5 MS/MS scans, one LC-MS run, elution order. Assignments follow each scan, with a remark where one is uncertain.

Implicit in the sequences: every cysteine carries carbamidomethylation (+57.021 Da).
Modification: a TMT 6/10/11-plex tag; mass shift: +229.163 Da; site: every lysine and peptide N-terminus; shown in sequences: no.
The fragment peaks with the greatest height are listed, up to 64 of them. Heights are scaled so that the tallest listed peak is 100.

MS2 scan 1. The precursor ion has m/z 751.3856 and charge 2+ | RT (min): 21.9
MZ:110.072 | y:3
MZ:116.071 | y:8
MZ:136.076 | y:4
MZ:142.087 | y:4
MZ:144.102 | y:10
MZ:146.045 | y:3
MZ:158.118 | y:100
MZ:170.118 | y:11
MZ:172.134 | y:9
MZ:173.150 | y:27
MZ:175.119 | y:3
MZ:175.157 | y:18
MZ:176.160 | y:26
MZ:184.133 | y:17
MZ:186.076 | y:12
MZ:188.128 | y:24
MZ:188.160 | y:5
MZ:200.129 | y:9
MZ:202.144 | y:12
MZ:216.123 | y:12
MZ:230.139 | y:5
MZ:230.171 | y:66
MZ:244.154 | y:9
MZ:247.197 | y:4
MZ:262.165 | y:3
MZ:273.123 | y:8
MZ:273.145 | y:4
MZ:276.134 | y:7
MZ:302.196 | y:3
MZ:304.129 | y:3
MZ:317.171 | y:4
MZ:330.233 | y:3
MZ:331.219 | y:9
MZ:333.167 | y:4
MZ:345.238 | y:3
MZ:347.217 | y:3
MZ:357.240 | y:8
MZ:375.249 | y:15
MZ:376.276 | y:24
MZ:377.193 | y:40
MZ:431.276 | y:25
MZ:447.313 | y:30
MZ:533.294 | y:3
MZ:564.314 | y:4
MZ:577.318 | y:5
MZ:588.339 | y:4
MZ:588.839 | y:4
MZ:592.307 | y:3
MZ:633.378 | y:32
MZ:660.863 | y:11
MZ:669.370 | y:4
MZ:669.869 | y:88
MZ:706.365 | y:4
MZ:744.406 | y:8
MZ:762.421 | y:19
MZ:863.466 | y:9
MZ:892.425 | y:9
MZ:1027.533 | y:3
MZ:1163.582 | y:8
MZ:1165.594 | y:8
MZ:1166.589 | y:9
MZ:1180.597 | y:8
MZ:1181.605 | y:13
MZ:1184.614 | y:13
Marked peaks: no assignments
Sequence: no confident match

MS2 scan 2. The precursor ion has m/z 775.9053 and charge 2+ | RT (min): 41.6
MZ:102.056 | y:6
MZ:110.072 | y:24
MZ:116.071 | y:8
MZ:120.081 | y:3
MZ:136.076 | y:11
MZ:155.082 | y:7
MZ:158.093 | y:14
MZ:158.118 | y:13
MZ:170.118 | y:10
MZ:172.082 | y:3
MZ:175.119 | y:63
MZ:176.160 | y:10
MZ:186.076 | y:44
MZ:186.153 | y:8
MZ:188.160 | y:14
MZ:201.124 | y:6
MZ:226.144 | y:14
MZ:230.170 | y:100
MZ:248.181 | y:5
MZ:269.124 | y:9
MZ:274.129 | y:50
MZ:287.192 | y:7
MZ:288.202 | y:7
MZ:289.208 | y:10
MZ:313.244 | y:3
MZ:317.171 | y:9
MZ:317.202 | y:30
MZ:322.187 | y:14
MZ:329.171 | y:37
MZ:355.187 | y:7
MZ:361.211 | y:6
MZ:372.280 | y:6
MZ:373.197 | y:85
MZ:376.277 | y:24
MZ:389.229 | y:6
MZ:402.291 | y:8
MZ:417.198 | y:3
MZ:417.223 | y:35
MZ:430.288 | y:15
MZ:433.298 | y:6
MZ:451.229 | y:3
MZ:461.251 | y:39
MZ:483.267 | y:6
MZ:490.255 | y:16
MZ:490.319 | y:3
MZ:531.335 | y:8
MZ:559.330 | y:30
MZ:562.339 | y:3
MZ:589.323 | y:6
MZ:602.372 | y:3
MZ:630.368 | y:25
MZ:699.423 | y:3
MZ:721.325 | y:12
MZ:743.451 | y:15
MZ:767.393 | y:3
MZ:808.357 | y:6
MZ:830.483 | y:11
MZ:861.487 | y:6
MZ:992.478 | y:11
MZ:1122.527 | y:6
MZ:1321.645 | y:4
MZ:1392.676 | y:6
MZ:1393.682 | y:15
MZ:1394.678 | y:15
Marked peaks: y1 +R at 175.12, y6 at 721.33, y7 +S at 808.36, y9 +AL at 992.48, b1 +S at 317.20, b2 +L at 430.29, b3 +E at 559.33, b4 +A at 630.37, b5 +L at 743.45, b6 +S at 830.48, y1-NH3 at 158.09, a1 at 289.21, a2 at 402.29, a3 at 531.34, a4 at 602.37, prec-NH3++ at 767.39, PGN internal at 269.12, immonium E at 102.06, immonium Y at 136.08, intact tag at 230.17
Sequence: SLEALSPGNYDR
Confidence: strong, 90%
Also possible: nothing close
Share of listed intensity explained: 39%
Protein match: Protein prune homolog 2 (Prune2, Q52KR3)

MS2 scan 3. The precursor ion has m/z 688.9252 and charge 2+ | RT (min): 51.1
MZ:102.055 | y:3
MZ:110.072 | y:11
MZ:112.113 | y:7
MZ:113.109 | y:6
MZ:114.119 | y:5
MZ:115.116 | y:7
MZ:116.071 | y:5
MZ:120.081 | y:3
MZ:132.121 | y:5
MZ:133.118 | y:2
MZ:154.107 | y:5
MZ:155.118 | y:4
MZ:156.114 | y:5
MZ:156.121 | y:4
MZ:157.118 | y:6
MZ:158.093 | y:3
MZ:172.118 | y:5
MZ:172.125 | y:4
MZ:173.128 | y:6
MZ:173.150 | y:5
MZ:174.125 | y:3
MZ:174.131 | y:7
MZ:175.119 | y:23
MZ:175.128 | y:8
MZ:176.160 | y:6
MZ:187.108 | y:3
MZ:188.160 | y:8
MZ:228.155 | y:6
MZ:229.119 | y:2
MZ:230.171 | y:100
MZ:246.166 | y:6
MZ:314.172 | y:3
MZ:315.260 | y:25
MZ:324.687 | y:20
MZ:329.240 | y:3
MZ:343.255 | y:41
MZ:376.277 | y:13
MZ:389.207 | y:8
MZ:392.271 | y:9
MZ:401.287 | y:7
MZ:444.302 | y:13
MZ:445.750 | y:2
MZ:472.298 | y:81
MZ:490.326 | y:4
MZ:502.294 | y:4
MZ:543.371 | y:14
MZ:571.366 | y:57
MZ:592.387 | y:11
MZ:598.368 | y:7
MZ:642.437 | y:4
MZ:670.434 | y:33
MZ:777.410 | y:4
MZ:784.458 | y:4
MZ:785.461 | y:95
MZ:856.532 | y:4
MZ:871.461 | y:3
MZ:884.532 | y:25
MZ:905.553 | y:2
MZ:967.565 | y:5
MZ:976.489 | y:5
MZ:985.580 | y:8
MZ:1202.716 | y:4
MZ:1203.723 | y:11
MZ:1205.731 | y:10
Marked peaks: no assignments
Sequence: no reliable match

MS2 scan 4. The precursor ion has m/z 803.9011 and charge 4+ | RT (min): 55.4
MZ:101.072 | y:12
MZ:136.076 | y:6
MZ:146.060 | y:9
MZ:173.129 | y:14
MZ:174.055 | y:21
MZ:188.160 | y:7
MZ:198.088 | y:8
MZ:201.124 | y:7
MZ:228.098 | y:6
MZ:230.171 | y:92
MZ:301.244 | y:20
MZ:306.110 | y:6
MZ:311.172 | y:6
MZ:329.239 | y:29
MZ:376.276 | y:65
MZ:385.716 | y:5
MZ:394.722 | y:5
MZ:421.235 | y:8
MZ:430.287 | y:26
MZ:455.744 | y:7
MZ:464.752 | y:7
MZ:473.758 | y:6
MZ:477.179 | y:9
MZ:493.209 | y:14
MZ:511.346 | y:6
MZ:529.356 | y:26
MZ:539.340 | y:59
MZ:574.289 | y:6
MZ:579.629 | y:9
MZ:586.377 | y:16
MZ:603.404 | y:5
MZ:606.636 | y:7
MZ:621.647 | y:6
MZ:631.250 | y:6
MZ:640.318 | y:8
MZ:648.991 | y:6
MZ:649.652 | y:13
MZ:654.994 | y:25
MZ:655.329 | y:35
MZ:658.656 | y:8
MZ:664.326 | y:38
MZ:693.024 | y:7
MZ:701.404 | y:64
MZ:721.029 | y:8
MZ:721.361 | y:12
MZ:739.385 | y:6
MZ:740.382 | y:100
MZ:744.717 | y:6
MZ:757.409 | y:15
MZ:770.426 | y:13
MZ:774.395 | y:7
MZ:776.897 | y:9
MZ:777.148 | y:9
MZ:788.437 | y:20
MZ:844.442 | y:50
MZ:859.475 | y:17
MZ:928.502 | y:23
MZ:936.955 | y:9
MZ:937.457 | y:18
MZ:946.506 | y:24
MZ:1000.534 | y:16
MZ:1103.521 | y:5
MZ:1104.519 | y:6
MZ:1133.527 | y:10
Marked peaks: no assignments
Sequence: no peptide assigned

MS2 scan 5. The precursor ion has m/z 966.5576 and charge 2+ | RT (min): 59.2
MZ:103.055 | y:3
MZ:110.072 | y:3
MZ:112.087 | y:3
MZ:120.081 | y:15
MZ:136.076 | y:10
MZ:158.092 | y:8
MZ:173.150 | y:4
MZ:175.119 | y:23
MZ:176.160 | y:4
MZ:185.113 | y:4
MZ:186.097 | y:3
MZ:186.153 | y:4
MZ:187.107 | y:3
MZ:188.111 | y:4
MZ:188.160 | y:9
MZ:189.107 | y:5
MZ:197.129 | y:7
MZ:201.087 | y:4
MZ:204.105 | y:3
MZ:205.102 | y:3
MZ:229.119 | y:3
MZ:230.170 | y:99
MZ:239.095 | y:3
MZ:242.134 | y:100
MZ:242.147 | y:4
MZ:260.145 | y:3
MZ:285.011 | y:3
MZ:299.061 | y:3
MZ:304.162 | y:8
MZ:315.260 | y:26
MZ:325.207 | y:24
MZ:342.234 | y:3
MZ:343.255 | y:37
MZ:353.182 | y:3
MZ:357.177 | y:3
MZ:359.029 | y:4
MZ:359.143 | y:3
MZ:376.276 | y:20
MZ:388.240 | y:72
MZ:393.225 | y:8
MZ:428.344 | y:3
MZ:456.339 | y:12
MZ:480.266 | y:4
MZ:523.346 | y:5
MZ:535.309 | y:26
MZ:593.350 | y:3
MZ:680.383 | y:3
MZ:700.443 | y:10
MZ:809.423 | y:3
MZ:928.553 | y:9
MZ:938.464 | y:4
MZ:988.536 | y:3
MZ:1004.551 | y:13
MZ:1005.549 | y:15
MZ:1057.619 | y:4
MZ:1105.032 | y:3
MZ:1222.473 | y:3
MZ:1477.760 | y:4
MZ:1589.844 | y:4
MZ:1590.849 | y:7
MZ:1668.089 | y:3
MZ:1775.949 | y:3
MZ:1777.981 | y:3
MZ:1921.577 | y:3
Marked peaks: no assignments
Sequence: unassigned

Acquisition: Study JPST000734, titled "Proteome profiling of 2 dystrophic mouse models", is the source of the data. Taxonomy: Mus musculus. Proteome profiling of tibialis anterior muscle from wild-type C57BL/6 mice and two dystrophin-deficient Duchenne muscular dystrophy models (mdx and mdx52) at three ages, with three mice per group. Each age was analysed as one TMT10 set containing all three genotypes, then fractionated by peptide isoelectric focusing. Recorded for this sample: strain: C57BL/6 background; material: tibialis anterior muscle; health: mixed: healthy and Duchenne muscular dystrophy models; time: 80 weeks of age; multiplexed genotypes: wild type, mdx, mdx52 (3 mice each); fraction: IEF fraction 37. The digestion used trypsin. Acquired on Q Exactive with HCD.